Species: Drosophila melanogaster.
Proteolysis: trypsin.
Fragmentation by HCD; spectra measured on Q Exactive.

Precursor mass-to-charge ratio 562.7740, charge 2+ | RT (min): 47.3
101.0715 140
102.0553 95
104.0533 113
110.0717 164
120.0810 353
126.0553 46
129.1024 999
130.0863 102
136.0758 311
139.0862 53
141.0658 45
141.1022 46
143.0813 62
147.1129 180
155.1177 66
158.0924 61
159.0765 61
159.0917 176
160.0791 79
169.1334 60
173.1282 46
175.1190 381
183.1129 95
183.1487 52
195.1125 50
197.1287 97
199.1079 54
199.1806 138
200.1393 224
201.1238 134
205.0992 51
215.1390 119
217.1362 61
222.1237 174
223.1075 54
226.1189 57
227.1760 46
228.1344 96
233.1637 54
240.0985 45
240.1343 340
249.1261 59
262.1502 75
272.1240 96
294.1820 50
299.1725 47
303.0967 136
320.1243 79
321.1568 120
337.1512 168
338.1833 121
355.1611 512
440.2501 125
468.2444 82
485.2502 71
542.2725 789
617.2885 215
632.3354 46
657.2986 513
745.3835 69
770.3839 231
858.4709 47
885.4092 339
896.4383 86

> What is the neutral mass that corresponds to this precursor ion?
Using (m/z − 1.00728) × 2, the mass is 1123.533 Da.

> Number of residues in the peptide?
9 residues long.

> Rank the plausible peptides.
(pyro)-QKDLDGFYR
Certainty: 99%

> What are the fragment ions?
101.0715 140 imm(Q)
102.0553 95 ?
104.0533 113 ?
110.0717 164 ?
120.0810 353 imm(F)
126.0553 46 ?
129.1024 999 ?
130.0863 102 ?
136.0758 311 imm(Y)
139.0862 53 ?
141.0658 45 ?
141.1022 46 ?
143.0813 62 ?
147.1129 180 ?
155.1177 66 ?
158.0924 61 y_1-NH3
159.0765 61 ?
159.0917 176 ?
160.0791 79 ?
169.1334 60 ?
173.1282 46 ?
175.1190 381 y_1
183.1129 95 ?
183.1487 52 ?
195.1125 50 ?
197.1287 97 ?
199.1079 54 ?
199.1806 138 ?
200.1393 224 ?
201.1238 134 ?
205.0992 51 GF internal
215.1390 119 ?
217.1362 61 ?
222.1237 174 b_2-H2O
223.1075 54 b_2-NH3
226.1189 57 ?
227.1760 46 ?
228.1344 96 ?
233.1637 54 ?
240.0985 45 ?
240.1343 340 b_2
249.1261 59 ?
262.1502 75 ?
272.1240 96 ?
294.1820 50 ?
299.1725 47 ?
303.0967 136 ?
320.1243 79 DGF internal
321.1568 120 y_2-NH3
337.1512 168 b_3-H2O
338.1833 121 y_2
355.1611 512 b_3
440.2501 125 a_4
468.2444 82 b_4
485.2502 71 y_3
542.2725 789 y_4
617.2885 215 ?
632.3354 46 ?
657.2986 513 y_5
745.3835 69 ?
770.3839 231 y_6
858.4709 47 ?
885.4092 339 y_7
896.4383 86 ?

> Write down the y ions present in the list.
y1, y2, y3, y4, y5, y6 and y7.

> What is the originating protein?
FI21110p1 (Dmel\CG15747, Q9VYE3), residues 181 to 189 (other genes whose proteins hold it: 1).

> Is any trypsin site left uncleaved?
The missed-cleavage count is 1, with no cut after K2.